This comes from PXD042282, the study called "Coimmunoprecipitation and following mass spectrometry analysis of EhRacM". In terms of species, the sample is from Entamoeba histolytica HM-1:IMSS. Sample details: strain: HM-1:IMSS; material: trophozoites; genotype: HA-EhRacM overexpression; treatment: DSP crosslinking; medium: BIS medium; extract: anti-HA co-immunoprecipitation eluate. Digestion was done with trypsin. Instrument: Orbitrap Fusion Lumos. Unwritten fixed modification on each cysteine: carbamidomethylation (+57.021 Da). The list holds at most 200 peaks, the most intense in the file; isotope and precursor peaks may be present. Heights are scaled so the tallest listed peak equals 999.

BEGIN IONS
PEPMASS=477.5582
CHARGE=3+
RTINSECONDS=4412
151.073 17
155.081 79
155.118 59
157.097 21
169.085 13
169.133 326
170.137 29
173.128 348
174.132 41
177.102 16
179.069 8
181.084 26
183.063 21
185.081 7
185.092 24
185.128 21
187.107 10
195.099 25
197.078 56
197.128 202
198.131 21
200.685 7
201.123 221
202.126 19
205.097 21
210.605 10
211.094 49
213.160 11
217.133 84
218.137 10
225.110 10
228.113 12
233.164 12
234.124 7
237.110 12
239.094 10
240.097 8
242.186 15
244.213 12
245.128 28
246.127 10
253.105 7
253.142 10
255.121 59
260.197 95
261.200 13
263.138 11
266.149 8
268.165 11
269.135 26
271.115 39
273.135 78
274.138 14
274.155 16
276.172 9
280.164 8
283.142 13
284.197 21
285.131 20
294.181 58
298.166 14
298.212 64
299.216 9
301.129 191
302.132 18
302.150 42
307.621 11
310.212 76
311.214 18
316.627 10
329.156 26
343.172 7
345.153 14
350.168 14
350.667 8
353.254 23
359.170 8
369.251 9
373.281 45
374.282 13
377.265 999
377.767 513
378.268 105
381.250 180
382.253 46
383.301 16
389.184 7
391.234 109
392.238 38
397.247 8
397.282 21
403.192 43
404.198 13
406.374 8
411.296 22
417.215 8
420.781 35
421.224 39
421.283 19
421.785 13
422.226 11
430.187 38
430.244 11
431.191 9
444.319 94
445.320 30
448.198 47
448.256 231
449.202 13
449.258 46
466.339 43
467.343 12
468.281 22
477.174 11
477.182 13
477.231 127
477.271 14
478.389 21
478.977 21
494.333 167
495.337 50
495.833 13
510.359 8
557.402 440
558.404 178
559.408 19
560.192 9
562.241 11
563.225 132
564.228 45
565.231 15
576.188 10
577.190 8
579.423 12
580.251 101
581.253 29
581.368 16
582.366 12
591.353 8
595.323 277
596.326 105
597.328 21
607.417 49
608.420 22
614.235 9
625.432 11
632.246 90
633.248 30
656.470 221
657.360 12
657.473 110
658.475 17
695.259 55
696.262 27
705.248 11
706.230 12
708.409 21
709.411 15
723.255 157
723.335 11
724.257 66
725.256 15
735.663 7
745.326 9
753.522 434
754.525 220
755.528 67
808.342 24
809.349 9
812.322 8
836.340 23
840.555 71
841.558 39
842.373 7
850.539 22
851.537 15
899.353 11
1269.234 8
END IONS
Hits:
1) HYFDCIFGPFK (confidence 99%)
Modifications: only the fixed ones | Chemical formula: C70H91N15O16S | Theoretical neutral mass: 1429.6489 Da | Intensity explained: 20% | Bond coverage: 8 of 10 | Protein: Type A flavoprotein, putative (EHI_096710, B1N2F9) | Species: Entamoeba histolytica | Precursor neutral mass: 1429.653 Da | Order taken from the database: H1-Y2, F10-K11
Peak annotations: 273.135 = a2, 274.138 = a2 13C, 276.172 = y2-H2O, 294.181 = y2, 298.166 = y5++, 301.129 = b2, 302.132 = b2 13C, 391.234 = y3, 392.238 = y3 13C, 430.187 = b3-H2O, 430.244 = y4-H2O, 431.191 = b3-H2O 13C, 448.198 = b3, 448.256 = y4, 449.202 = b3 13C, 449.258 = y4 13C, 563.225 = b4, 564.228 = b4 13C, 565.231 = b4 13C2, 595.323 = y5, 596.326 = y5 13C, 597.328 = y5 13C2, 695.259 = a5, 696.262 = a5 13C, 705.248 = b5-H2O, 708.409 = y6, 709.411 = y6 13C, 723.255 = b5, 724.257 = b5 13C, 725.256 = b5 13C2, 808.342 = a6, 809.349 = a6 13C, 836.340 = b6
Likely co-fragmented peptide: LSPVLAILK, charge 2, m/z 477.32; its peaks: 201.123 = b2, 260.197 = y2, 373.281 = y3, 397.247 = b4, 444.319 = y4, 557.402 = y5, 581.368 = b6, 656.470 = y6, 753.522 = y7, 840.555 = y8